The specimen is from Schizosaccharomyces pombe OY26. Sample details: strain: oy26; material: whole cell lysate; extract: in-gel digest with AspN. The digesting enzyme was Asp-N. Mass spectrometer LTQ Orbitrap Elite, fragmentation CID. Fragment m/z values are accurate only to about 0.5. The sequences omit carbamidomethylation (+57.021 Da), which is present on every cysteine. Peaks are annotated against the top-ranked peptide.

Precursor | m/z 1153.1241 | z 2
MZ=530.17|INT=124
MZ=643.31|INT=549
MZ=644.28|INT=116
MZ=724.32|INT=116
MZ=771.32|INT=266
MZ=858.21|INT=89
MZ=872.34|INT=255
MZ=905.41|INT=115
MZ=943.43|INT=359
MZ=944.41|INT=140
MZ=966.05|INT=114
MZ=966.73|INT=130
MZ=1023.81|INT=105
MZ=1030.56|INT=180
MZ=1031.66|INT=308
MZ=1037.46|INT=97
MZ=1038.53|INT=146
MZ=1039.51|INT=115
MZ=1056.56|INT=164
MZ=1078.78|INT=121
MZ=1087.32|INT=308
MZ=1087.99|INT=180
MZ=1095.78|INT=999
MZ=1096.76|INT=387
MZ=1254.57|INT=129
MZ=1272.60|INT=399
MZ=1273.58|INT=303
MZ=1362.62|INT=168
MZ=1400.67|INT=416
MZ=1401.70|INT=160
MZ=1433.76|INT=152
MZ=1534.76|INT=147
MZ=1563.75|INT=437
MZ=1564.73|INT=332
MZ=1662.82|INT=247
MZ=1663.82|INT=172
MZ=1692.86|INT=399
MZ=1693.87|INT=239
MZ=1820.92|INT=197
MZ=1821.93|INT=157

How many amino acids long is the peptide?
It has 19 residues.

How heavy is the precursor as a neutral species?
M = (m/z − 1.00728) × 2 = 2304.234 Da.

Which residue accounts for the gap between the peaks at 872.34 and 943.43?
The step is 71.09; alanine (A) has residue mass 71.04 and matches it.

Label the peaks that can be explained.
{"y18++": 1095.78, "y5+": 643.31, "y13+": 1563.75, "y12+": 1400.67, "y11+": 1272.60, "y14+": 1692.86, "y8+": 943.43, "y13+ M+1": 1564.73, "y17++": 1031.66, "y11+ M+1": 1273.58, "y6+": 771.32, "y7+": 872.34, "b14+": 1662.82, "y14+ M+1": 1693.87, "y15+": 1820.92, "b14+ M+1": 1663.82, "b11+": 1362.62, "y9+": 1056.56, "y12+ M+1": 1401.70, "y15+ M+1": 1821.93, "b12+": 1433.76, "b13+": 1534.76, "y9-H2O+": 1038.53, "y8+ M+1": 944.41, "y11-H2O+": 1254.57, "y5+ M+1": 644.28, "b6-H2O+": 724.32, "b7+": 905.41, "y16-H2O++": 966.05}

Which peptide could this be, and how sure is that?
DKLQKEYKESLATKPREEI
P(correct): 0.99

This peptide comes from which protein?
Threonine--tRNA ligase, cytoplasmic (ths1, P87144), residues 31 to 49.

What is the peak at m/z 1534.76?
m/z 1534.76: b13+, the first 13 residues (DKLQKEYKESLAT), charge 1+.

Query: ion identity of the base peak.
m/z 1095.78: y18++, the last 18 residues (KLQKEYKESLATKPREEI), charge 2+.

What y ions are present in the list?
y5, y6, y7, y8, y9, y11, y12, y13, y14, y15, y17 and y18.